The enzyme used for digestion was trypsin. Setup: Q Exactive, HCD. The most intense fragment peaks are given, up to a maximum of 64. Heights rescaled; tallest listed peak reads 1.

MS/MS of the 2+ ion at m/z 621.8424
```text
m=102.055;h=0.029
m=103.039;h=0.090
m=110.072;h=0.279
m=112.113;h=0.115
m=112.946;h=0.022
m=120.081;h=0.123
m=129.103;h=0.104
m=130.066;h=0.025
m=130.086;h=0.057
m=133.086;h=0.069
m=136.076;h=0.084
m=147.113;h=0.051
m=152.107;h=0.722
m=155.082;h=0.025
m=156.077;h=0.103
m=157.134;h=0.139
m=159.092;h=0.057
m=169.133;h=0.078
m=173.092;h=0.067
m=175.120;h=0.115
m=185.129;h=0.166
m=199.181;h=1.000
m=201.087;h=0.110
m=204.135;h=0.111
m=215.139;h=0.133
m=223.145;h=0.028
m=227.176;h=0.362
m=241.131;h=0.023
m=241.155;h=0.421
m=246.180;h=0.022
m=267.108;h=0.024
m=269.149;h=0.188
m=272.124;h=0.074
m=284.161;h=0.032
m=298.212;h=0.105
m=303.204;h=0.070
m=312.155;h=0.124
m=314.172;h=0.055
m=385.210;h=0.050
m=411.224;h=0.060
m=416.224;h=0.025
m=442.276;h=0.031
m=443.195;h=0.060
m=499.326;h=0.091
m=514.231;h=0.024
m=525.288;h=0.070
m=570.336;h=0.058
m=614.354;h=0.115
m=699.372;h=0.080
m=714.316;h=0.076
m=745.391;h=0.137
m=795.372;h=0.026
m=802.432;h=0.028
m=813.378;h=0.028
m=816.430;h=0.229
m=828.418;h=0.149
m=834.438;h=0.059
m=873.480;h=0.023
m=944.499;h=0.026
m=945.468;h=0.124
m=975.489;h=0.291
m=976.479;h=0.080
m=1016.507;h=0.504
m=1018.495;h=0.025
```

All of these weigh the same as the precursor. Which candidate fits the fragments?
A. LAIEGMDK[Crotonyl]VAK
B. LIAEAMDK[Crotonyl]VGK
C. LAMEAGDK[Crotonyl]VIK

Choose B, LIAEAMDK[Crotonyl]VGK. Matches (b and y ions) = 5 for A, 11 for B and 2 for C.

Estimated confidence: secure
Marked peaks: 199.18 a2 | 1016.51 y9 | 227.18 b2 | 816.43 y7 | 745.39 y6 | 945.47 y8 | 614.35 y5 | 204.14 y2 | 298.21 b3 | 129.10 y1-H2O | 499.33 y4 | 272.12 int(AEA) | 303.20 y3 | 443.20 int(MDK[Crotonyl]) | 411.22 int(DK[Crotonyl]V) | 130.09 y1-NH3 | 314.17 int(IAE) | 147.11 y1 | 385.21 int(IAEA) | 102.06 imm. E | 514.23 int(AMDK[Crotonyl])